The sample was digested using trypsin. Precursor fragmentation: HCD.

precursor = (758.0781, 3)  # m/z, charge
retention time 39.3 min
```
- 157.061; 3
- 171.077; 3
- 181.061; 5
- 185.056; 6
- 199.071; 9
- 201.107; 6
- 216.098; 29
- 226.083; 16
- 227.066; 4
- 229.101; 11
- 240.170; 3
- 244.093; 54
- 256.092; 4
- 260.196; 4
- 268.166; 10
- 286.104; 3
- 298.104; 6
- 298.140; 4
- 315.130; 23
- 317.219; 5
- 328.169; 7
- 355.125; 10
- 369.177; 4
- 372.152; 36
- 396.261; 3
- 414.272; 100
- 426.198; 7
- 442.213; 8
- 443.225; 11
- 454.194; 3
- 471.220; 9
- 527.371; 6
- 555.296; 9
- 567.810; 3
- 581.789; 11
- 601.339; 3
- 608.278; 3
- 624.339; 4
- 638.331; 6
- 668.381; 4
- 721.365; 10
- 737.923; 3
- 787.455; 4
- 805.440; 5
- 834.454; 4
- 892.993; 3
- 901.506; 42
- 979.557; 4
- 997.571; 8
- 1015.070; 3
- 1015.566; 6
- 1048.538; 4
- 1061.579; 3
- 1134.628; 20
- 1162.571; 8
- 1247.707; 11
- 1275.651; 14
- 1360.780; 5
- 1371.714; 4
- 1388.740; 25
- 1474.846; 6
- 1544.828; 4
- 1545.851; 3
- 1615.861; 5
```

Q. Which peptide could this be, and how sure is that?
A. NEAGVPMVNLLHNENIIPGIK
Match confidence: 99%

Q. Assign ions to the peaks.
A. 414.27: y4; 244.09: b2; 901.51: y16 2+; 372.15: b4; 216.10: a2; 315.13: b3; 1134.63: y10; 226.08: b2-H2O; 1275.65: b12; 443.23: a5; 229.10: internal PM; 1247.71: y11; 268.17: internal IPG; 355.13: b4-NH3; 555.30: internal PMVNL; 471.22: b5; 997.57: y9; 442.21: internal PMVN; 328.17: internal VPM; 298.10: b3-NH3; 1474.85: y13; 1015.57: y19 2+ iso1; 638.33: b12 2+; 201.11: internal PM-CO; 317.22: y3; 787.46: y14 2+; 260.20: y2; 979.56: y18 2+; 668.38: internal PMVNLL; 227.07: b2-NH3; 396.26: y4-H2O; 1015.07: y19 2+; 737.92: y13 2+; 892.99: y16-NH3 2+; 454.19: b5-NH3

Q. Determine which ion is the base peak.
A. The ion y4 accounts for m/z 414.272: the last 4 residues (PGIK), charge 1+.